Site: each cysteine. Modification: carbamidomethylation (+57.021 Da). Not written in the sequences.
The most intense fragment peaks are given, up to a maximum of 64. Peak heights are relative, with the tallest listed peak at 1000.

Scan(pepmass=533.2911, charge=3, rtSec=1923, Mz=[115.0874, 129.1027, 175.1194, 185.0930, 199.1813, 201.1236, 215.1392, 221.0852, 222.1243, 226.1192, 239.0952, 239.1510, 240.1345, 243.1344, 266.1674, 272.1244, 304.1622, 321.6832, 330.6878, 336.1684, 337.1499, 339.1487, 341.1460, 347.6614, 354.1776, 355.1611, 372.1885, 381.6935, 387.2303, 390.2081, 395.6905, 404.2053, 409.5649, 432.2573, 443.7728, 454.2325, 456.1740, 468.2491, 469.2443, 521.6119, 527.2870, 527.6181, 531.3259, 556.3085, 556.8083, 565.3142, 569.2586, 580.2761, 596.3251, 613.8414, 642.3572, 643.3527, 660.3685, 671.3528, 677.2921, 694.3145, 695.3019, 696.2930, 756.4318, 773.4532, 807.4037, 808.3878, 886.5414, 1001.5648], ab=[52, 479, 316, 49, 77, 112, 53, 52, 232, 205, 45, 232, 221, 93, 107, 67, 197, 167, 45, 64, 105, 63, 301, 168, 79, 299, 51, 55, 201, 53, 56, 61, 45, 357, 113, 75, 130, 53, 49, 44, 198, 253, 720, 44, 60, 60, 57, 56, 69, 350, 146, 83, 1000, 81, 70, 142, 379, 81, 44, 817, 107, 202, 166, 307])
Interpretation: QKDPQDILEVKER
Estimated probability: 99%
Chemical formula: C68H116N20O24; Calculated mass: 1596.8471 Da; Bonds covered: 11 of 12; Protein: Protein MCM10 homolog (MCM10, Q7L590); Residues: 685-697; Taxon: Homo sapiens; Stretches of unproven order: Q1-K2
Peak assignments:
175.1194,y1
304.1622,y2
432.2573,y3
531.3259,y4
266.1674,y4++
660.3685,y5
330.6878,y5++
773.4532,y6
387.2303,y6++
886.5414,y7
443.7728,y7++
1001.5648,y8
565.3142,y9++
613.8414,y10++
409.5649,y10+++
671.3528,y11++
372.1885,b3
469.2443,b4
642.3572,y5-H2O
321.6832,y5-H2O++
756.4318,y6-NH3
556.3085,y9-H2O++
239.1510,b2-H2O
240.1345,b2-NH3
354.1776,b3-H2O
355.1611,b3-NH3
226.1192,b4-H2O++
580.2761,b5-NH3
694.3145,b6-H2O
695.3019,b6-NH3
347.6614,b6-H2O++
807.4037,b7-H2O
808.3878,b7-NH3
404.2053,b7-H2O++
527.2870,precursor-H2O+++
527.6181,precursor-NH3+++
215.1392,internal LE-CO
243.1344,internal LE
341.1460,internal DPQ
454.2325,internal PQDI
456.1740,internal DPQD
556.8083,y9-H2O++ isotope

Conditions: The sample comes from Homo sapiens. Digestion of the proteins employed trypsin. Ion dissociation was performed by HCD.